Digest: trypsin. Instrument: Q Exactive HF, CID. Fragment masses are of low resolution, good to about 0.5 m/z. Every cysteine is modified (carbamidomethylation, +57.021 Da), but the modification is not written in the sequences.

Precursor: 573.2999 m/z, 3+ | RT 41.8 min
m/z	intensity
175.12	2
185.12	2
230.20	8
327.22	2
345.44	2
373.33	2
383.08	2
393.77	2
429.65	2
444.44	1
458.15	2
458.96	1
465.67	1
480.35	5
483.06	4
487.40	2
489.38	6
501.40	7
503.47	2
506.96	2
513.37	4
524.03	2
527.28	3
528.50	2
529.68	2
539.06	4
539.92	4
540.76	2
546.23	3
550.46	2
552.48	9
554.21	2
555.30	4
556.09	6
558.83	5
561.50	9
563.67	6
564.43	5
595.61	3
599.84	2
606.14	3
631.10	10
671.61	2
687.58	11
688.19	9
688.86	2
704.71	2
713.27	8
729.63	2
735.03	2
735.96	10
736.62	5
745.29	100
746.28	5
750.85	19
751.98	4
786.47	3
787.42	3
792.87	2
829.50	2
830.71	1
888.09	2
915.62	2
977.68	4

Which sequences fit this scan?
{"TKDIALVSSHSAVM[Oxidation]DK": 0.99}

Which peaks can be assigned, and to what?
230.20 -> b2, 327.22 -> b3-H2O, 489.38 -> y9++, 561.50 -> b11-H2O++, 595.61 -> y11++, 631.10 -> y12++, 687.58 -> y13++, 735.96 -> y14-H2O++, 745.29 -> y14++

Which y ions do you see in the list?
y9, y11, y12, y13 and y14.